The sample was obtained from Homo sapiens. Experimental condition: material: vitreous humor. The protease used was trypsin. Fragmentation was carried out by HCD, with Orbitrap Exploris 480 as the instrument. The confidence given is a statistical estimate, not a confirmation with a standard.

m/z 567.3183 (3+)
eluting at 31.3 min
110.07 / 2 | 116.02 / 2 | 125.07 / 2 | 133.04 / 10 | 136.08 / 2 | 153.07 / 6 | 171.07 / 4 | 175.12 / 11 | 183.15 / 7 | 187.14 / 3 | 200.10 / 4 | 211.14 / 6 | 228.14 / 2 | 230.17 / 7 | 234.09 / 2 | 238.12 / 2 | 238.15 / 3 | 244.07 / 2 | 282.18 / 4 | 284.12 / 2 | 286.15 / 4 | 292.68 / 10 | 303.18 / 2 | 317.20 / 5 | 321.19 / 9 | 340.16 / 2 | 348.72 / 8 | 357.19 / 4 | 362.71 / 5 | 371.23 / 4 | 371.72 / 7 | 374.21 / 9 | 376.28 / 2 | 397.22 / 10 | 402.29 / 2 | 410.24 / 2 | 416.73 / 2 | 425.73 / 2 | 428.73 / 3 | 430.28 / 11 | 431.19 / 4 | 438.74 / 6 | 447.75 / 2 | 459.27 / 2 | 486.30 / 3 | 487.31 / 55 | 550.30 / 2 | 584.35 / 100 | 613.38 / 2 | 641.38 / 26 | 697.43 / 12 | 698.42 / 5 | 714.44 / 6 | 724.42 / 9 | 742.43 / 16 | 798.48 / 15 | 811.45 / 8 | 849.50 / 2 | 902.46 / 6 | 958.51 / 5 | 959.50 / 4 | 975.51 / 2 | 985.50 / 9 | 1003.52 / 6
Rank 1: [+229.1629]-SLGPGTC[+57.0215]TLPLAQR
P(correct): 0.99
Next best: none close
Chemical formula: C70[13C]4H127N20[15N]O22S
Calculated monoisotopic mass: 1698.9290 Da
Precursor error: +2.4 ppm
Matched intensity: 54%
Protein: Latent-transforming growth factor beta-binding protein 2 (LTBP2, Q14767)
Position in protein: 677-690
Neutral mass: 1698.933 Da
Residues whose order the peaks leave open: P4-G5, P10-L11
Interpreted peaks: 175.12: y1; 303.18: y2; 374.21: y3; 292.68: y5^2; 697.43: y6; 798.48: y7; 958.51: y8; 317.20: b1; 430.28: b2; 487.31: b3; 641.38: b5; 742.43: b6; 902.46: b7; 1003.52: b8; 286.15: y2-NH3; 357.19: y3-NH3; 724.42: b6-H2O; 985.50: b8-H2O; 402.29: a2; 714.44: a6; 975.51: a8; 183.15: internal LP-CO; 200.10: internal AQ; 211.14: internal LP; 282.18: internal PLA; 410.24: internal PLAQ; 133.04: imm C(cam); 230.17: intact tag